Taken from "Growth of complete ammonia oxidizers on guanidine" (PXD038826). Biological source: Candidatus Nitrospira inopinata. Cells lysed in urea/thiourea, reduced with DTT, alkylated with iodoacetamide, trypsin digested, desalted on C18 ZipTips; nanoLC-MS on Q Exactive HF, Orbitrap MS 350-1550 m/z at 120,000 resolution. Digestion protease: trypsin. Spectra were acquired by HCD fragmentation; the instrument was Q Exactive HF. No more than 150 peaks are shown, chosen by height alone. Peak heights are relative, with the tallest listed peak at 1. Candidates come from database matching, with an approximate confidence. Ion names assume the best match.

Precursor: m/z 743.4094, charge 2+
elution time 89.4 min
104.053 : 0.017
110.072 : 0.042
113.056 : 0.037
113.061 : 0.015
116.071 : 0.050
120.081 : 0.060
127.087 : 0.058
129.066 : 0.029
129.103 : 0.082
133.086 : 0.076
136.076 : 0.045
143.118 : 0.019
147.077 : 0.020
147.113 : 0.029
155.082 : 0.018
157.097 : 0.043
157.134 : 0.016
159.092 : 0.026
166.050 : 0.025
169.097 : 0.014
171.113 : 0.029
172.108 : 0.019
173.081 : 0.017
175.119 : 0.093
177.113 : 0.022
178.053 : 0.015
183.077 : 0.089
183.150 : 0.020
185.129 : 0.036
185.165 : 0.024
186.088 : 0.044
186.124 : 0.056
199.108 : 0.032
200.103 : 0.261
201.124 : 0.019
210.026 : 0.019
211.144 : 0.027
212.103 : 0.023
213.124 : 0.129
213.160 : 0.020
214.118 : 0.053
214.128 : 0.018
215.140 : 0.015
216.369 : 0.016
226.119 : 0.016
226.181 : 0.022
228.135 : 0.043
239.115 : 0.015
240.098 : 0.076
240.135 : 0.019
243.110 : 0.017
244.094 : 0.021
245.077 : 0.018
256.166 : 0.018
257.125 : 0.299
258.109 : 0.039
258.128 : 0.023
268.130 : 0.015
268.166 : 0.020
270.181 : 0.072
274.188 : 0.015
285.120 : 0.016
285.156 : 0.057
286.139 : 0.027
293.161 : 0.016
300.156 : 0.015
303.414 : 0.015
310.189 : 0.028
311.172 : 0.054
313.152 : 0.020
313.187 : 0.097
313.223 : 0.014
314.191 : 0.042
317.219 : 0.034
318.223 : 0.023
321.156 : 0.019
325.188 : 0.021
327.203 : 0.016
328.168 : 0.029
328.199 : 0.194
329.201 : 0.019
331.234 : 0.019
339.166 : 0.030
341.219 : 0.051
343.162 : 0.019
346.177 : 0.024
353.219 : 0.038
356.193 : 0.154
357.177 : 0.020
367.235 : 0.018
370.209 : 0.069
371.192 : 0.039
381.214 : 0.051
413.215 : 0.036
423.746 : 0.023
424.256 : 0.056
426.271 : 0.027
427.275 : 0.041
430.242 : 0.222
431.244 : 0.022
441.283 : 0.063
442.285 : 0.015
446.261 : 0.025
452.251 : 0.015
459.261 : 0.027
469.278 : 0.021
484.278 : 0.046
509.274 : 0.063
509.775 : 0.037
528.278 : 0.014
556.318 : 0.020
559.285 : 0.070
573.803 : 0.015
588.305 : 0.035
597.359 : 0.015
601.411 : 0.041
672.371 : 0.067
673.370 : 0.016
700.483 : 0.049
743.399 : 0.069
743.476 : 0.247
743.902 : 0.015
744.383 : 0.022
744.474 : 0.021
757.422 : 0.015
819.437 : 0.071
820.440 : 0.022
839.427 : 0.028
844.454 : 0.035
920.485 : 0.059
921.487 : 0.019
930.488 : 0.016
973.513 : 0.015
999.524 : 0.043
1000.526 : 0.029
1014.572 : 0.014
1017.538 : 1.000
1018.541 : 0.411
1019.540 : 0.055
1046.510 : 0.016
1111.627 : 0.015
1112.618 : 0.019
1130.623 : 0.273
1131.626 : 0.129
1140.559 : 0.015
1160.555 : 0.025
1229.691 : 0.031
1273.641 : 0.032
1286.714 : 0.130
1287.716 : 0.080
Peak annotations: 175.119 y1 +R | 430.242 y4 +PSA | 559.285 y5 +E | 672.371 y6 +I | 819.437 y7 +F | 920.485 y8 +T | 1017.538 y9 +P | 509.274 y9(2+) | 1130.623 y10 +L | 1229.691 y11 +V | 1286.714 y12 +G | 200.103 b2 +AQ | 257.125 b3 +G | 356.193 b4 +V | 469.278 b5 +L | 413.215 y4-NH3 | 999.524 y9-H2O | 1112.618 y10-H2O | 183.077 b2-NH3 | 239.115 b3-H2O | 240.098 b3-NH3 | 339.166 b4-NH3 | 452.251 b5-NH3 | 172.108 a2 | 328.199 a4 | 441.283 a5 | 129.103 int(GV-CO) | 157.097 int(GV) | 171.113 int(PT-CO) | 183.150 int(LP-CO) | 185.165 int(VL-CO) | 186.088 int(QG) | 199.108 int(PT) | 211.144 int(LP) | 213.160 int(VL) | 270.181 int(GVL) | 285.156 int(QGV) | 328.168 int(PTF-H2O) | 346.177 int(PTF) | 367.235 int(GVLP) | 459.261 int(LPTF) | 588.305 int(PTFIE) | 120.081 immonium F | 258.128 b3 iso1 | 329.201 a4 iso1 | 431.244 y4 iso1 | 442.285 a5 iso1 | 509.775 y9(2+) iso1 | 673.370 y6 iso1 | 820.440 y7 iso1 | 921.487 y8 iso1 | 1000.526 y9-H2O iso1 | 1018.541 y9 iso1 | 1019.540 y9 iso2 | 1131.626 y10 iso1 | 1287.716 y12 iso1
Best match: AQGVLPTFIEPSAR (near certain, 99%)
Mods: none | Calculated mass: 1484.7987 Da | Mass error: +3.7 ppm | Neutral mass: 1484.804 Da | Stretches of unproven order: A1-Q2, P11-A13